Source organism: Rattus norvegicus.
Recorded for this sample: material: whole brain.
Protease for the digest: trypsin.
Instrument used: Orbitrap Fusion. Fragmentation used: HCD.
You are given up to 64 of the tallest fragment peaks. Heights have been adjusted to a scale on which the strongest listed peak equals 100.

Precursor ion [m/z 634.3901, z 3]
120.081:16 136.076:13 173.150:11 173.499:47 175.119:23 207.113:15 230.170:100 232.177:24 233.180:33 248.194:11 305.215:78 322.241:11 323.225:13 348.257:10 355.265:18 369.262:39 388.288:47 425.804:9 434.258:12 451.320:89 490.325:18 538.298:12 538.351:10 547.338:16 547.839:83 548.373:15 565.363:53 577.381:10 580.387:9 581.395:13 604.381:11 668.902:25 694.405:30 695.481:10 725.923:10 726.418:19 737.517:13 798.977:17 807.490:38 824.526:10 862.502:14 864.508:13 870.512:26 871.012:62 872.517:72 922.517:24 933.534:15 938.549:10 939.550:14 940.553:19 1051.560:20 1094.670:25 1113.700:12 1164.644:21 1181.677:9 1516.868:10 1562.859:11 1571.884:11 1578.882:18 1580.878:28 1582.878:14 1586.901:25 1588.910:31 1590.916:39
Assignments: y1 +K(tmtpro) (451.320) | y2 +N (565.363) | y3 +E (694.405) | y4 +L (807.490) | y5 +D (922.517) | y6 +E (1051.560) | y7 +I (1164.644) | b1 +(tmtpro)-K(tmtpro) (737.517) | b1^2+ (369.262) | b2^2+ +I (425.804) | b3^2+ +E (490.325) | b4 +D (1094.670) | b4^2+ (547.839) | b5^2+ +L (604.381) | b6^2+ +E (668.902) | b7^2+ +N (725.923) | whole tag (305.215)
Ranking:
1. (tmtpro)-K(tmtpro)IEDLENK(tmtpro)	0.99
Mods: a TMTpro tag on the N-terminus, a TMTpro tag on K1 and a TMTpro tag on K8 | Chemical formula: C66[13C]21H148N14[15N]6O25 | Precursor error: +1.8 ppm | Bonds covered: 7 of 7 | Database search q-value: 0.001 | Observed mass: 1900.148 Da | Order not fixed by the main ion series: none